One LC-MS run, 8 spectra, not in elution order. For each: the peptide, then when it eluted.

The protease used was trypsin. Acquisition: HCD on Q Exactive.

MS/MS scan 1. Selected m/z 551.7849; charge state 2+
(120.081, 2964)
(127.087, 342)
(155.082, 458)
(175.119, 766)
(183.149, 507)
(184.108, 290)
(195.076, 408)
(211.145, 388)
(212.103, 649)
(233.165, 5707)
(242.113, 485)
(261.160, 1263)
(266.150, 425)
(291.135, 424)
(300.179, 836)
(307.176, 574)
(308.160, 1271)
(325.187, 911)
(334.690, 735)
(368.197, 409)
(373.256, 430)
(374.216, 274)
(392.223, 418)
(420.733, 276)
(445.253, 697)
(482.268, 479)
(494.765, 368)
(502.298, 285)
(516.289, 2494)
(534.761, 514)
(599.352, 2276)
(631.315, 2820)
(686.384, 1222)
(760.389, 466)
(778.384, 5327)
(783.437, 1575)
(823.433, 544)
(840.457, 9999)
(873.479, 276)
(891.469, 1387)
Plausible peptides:
- NPLFDAAQAR (prob. 0.99)
Labelled peaks: 120.081 F immonium | 175.119 y1 | 183.149 internal PL-28 | 184.108 a2 | 195.076 b2-17 | 211.145 internal PL | 212.103 b2 | 307.176 b3-18 | 308.160 b3-17 | 325.187 b3 | 374.216 y3 | 445.253 y4 | 494.765 y9^2 | 516.289 y5 | 631.315 y6 | 778.384 y7 | 891.469 y8
Probable co-eluting peptide: FIGPSPEVVR [z=2] - 261.160 b2 | 373.256 y3 | 502.298 y4 | 599.352 y5 | 686.384 y6 | 783.437 y7 | 840.457 y8
Retention time: 45.0 min

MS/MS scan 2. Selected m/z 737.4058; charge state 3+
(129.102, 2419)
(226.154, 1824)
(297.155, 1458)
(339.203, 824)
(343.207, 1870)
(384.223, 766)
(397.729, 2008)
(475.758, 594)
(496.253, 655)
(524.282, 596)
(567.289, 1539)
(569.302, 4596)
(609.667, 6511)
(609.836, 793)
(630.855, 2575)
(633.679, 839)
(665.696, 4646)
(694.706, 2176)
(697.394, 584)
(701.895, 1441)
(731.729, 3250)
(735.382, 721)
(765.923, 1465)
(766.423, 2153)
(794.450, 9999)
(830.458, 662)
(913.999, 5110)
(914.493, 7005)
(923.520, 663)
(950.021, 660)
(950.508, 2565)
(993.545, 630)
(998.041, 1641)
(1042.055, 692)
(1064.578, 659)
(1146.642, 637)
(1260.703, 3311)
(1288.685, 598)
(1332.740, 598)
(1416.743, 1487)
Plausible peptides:
- KSPAPAQQAAPVAAQPKPEPAR (prob. 0.99)
Labelled peaks: 226.154 internal PK | 297.155 internal PAQ | 339.203 internal AAPV | 343.207 y3 | 384.223 b4 | 397.729 y7^2 | 475.758 b10^2 | 496.253 internal PAQQA | 524.282 b11^2 | 567.289 internal PAQQAA | 569.302 y5 | 630.855 y12^2 | 665.696 y20^3 | 694.706 y21^3 | 697.394 y6 | 701.895 y14^2 | 731.729 prec-17^3 | 765.923 y15^2 | 766.423 y15^2 iso1 | 794.450 y7 | 913.999 y18^2 | 914.493 y18^2 iso1 | 950.508 b10 | 993.545 y9 | 998.041 y20^2 | 1064.578 y10 | 1146.642 b12 | 1260.703 y12 | 1288.685 b14 | 1416.743 b15
Retention time: 29.9 min

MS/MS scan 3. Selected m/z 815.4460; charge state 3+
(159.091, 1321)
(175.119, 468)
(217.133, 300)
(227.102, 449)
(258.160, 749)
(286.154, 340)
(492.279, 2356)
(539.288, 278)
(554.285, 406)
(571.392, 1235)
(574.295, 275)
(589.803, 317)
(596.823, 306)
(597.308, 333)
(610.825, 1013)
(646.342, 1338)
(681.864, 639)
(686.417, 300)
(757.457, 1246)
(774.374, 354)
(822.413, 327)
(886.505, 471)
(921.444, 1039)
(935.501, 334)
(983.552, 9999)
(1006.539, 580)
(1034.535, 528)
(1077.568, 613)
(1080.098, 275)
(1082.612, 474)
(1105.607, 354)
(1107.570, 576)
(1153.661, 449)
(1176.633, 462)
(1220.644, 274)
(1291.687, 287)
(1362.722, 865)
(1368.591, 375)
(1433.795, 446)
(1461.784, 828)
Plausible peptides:
- WVDGPDRPALLAAVPEADAILVR (prob. 0.99)
Labelled peaks: 159.091 W immonium | 175.119 y1 | 227.102 internal PE | 258.160 a2 | 286.154 b2 | 492.279 y9^2 | 554.285 b10^2 | 571.392 y5 | 610.825 b11^2 | 646.342 b12^2 | 681.864 b13^2 | 686.417 y6 | 757.457 y7 | 886.505 y8 | 983.552 y9 | 1077.568 b21-17^2 | 1080.098 y21^2 | 1082.612 y10 | 1107.570 b10 | 1153.661 y11 | 1220.644 b11 | 1291.687 b12 | 1362.722 b13 | 1433.795 a14 | 1461.784 b14
Retention time: 79.1 min

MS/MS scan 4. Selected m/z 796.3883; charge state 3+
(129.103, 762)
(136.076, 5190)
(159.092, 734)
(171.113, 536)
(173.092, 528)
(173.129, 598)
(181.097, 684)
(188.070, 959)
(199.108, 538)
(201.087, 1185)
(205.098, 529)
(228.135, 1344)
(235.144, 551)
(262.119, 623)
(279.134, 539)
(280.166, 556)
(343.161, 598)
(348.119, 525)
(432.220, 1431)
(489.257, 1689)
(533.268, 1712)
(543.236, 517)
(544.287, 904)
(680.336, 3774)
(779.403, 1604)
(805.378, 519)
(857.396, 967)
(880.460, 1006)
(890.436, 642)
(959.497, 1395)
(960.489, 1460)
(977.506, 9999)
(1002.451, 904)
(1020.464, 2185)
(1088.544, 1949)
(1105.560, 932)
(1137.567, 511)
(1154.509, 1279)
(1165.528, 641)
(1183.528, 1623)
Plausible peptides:
- AELGGDLSGGYYVQPTVFTGNNK (prob. 0.99)
Labelled peaks: 129.103 y1-18 | 136.076 Y immonium | 171.113 internal LG | 173.092 a2 | 181.097 internal PT-18 | 199.108 internal PT | 201.087 b2 | 228.135 internal VQ | 343.161 internal LGGD | 432.220 y4 | 489.257 y9^2 | 533.268 y5 | 543.236 b6 | 544.287 y10-18^2 | 680.336 y6 | 779.403 y7 | 857.396 b10 | 880.460 y8 | 959.497 y9-18 | 960.489 y9-17 | 977.506 y9 | 1002.451 b11-18 | 1020.464 b11 | 1088.544 y10-17 | 1105.560 y10 | 1165.528 b12-18 | 1183.528 b12
Retention time: 62.6 min

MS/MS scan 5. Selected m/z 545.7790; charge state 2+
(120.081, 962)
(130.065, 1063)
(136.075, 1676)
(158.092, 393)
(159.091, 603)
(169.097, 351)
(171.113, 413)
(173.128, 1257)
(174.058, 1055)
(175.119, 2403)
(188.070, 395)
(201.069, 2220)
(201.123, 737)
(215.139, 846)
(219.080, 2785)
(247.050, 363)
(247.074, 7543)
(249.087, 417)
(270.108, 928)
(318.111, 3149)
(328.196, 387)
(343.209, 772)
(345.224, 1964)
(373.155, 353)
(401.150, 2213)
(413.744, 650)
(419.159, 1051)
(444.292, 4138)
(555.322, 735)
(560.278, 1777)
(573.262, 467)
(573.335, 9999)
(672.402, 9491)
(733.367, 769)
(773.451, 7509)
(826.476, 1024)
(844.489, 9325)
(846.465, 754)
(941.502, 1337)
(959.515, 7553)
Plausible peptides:
- MDATVEVAVR (prob. 0.99)
Labelled peaks: 158.092 y1-17 | 171.113 internal VA | 173.128 internal TV-28 | 175.119 y1 | 201.123 internal TV | 219.080 a2 | 247.074 b2 | 318.111 b3 | 328.196 y3-17 | 345.224 y3 | 401.150 b4-18 | 413.744 y8-18^2 | 419.159 b4 | 444.292 y4 | 555.322 y5-18 | 573.335 y5 | 672.402 y6 | 773.451 y7 | 826.476 y8-18 | 844.489 y8 | 941.502 y9-18 | 959.515 y9
Retention time: 38.9 min

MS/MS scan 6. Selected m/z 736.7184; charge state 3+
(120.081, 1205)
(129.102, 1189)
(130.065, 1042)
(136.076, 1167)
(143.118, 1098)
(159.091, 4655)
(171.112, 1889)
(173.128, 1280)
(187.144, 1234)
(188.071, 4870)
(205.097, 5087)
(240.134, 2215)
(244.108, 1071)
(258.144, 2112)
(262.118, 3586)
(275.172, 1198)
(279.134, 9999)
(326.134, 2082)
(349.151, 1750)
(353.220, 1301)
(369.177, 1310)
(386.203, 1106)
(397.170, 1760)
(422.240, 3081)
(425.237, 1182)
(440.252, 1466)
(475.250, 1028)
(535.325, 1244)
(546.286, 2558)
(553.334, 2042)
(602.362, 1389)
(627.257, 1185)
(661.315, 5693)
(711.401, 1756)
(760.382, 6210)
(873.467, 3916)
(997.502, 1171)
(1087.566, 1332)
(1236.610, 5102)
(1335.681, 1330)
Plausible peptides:
- [Gln->pyro-Glu]-QVDAETGKPLVDVIVDAAEQK (prob. 0.99)
Labelled peaks: 129.102 y1-18 | 258.144 y2-17 | 275.172 y2 | 326.134 b3 | 369.177 a4 | 386.203 y3-18 | 397.170 b4 | 425.237 internal PLVD | 475.250 y4 | 546.286 y5 | 627.257 b6 | 661.315 y6 | 760.382 y7 | 873.467 y8 | 1087.566 y10 | 1236.610 b12 | 1335.681 b13
Retention time: 78.5 min

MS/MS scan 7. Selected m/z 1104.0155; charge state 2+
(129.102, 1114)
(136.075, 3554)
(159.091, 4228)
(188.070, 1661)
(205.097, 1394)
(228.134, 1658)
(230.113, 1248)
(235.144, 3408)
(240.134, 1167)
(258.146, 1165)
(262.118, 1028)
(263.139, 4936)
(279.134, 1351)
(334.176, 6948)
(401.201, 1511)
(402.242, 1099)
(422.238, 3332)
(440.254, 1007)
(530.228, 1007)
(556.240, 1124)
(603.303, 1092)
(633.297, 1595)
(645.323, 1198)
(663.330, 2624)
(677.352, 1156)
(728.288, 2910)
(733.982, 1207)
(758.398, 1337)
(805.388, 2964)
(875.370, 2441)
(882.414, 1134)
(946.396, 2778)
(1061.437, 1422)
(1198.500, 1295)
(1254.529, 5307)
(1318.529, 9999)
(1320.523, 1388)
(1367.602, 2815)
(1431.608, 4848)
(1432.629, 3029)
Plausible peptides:
- YVALTDILGAEDAFGDM[Oxidation]DFK (prob. 0.99)
Labelled peaks: 129.102 y1-18 | 136.075 Y immonium | 205.097 internal FG | 235.144 a2 | 263.139 b2 | 334.176 b3 | 401.201 internal ALTD | 556.240 y4 | 645.323 b6-18 | 663.330 b6 | 728.288 y6 | 758.398 b7-18 | 875.370 y7 | 946.396 y8 | 1061.437 y9 | 1254.529 y12-64 | 1318.529 y12 | 1367.602 y13-64 | 1431.608 y13
Retention time: 79.4 min

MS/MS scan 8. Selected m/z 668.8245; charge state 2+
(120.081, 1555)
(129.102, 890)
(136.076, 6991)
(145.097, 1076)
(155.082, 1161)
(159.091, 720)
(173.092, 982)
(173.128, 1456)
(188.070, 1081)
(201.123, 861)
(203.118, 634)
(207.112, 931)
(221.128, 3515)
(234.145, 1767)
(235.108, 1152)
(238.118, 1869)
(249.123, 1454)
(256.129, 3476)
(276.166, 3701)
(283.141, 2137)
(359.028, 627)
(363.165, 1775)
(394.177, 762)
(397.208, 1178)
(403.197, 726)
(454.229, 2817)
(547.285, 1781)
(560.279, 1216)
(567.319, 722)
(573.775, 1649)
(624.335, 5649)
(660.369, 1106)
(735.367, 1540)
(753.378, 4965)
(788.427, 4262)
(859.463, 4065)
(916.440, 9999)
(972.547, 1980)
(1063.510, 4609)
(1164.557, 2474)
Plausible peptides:
- ATTFYEGLGYSK (prob. 0.99)
Labelled peaks: 120.081 F immonium | 129.102 y1-18 | 136.076 Y immonium | 145.097 a2 | 155.082 b2-18 | 173.092 b2 | 221.128 internal TF-28 | 234.145 y2 | 249.123 internal TF | 256.129 b3-18 | 397.208 y3 | 403.197 b4-18 | 454.229 y4 | 567.319 y5 | 573.775 y10-18^2 | 624.335 y6 | 735.367 y7-18 | 753.378 y7 | 916.440 y8 | 1063.510 y9 | 1164.557 y10
Probable co-eluting peptide: YAQLAGALGVDTR [z=2] - 235.108 b2 | 276.166 y2 | 363.165 b3 | 547.285 b5 | 660.369 y6 | 788.427 b8 | 859.463 y9 | 972.547 y10
Retention time: 51.3 min